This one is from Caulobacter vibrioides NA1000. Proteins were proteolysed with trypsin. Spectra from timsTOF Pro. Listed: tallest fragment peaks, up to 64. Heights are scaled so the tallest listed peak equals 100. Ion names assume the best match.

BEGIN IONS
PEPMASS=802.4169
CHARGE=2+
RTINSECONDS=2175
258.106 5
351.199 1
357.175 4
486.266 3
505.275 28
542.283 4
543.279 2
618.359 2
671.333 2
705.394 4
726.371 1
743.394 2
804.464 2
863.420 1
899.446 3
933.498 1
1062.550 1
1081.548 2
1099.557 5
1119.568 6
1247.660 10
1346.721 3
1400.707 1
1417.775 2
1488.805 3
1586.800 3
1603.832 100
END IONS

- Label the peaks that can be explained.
  y3+	351.199
y5+	505.275
y6+	618.359
y7+	705.394
y8+	804.464
y9+	933.498
y10+	1062.550
y11+	1119.568
y12+	1247.660
y13+	1346.721
y14+	1417.775
y15+	1488.805
b3+	258.106
b4+	357.175
b6+	542.283
b7+	671.333
b9+	899.446
b11+	1099.557
b14+	1400.707
b11-H2O+	1081.548
precursor+	1603.832

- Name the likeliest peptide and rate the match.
  #1 DAAVKGEEVSIPGFGK, probability 99%

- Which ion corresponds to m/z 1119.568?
  m/z 1119.568 is due to y11+, that is, the last 11 residues (GEEVSIPGFGK), charge 1+.

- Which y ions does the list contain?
  y3, y5, y6, y7, y8, y9, y10, y11, y12, y13, y14 and y15.